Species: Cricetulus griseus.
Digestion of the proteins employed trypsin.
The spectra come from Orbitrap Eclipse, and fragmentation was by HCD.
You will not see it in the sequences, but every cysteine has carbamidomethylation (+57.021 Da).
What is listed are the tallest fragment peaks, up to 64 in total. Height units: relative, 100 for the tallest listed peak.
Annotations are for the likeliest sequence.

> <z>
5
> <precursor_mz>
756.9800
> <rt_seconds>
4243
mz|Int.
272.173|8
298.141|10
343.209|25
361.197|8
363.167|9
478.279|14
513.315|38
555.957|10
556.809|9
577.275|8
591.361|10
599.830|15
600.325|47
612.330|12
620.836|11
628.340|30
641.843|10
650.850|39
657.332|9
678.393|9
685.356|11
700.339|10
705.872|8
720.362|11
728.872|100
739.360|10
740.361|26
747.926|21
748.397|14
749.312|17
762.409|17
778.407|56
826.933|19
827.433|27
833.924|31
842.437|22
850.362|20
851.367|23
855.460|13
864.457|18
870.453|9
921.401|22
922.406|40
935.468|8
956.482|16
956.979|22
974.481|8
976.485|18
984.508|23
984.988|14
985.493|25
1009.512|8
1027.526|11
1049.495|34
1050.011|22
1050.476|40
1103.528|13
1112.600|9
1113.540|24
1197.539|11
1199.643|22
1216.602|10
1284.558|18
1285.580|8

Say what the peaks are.
272.173 → y2 +PR
343.209 → y3 +A
513.315 → y5 +GI
628.340 → y6 +D
855.460 → y8 +VQ
984.508 → y9 +E
1112.600 → y10 +K
556.809 → y10²⁺
620.836 → y11²⁺ +Q
685.356 → y12²⁺ +E
728.872 → y13²⁺ +S
778.407 → y14²⁺ +V
842.437 → y15²⁺ +Q
935.468 → y17²⁺ +GE
478.279 → b5
591.361 → b6 +L
678.393 → b7 +S
864.457 → b9 +GE
1027.526 → b10 +Y
705.872 → b14²⁺
762.409 → b15²⁺ +L
826.933 → b16²⁺ +E
870.453 → b17²⁺ +S
956.482 → b19²⁺ +GD
984.988 → b20²⁺ +G
1049.495 → b21²⁺ +E
1113.540 → b22²⁺ +Q
612.330 → y11-NH3²⁺
720.362 → y13-NH3²⁺
833.924 → y15-NH3²⁺
1009.512 → b10-H2O
976.485 → b20-NH3²⁺
827.433 → b16²⁺+i
956.979 → b19²⁺+i
985.493 → b20²⁺+i

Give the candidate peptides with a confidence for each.
LGHGLLSGEYSKPALESGDGEQVSEQKEVQDGIAPR
Confidence: firm, 99%

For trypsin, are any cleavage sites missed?
1 missed, following K27.

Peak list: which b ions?
b5, b6, b7, b9, b10, b14, b15, b16, b17, b19, b20, b21 and b22.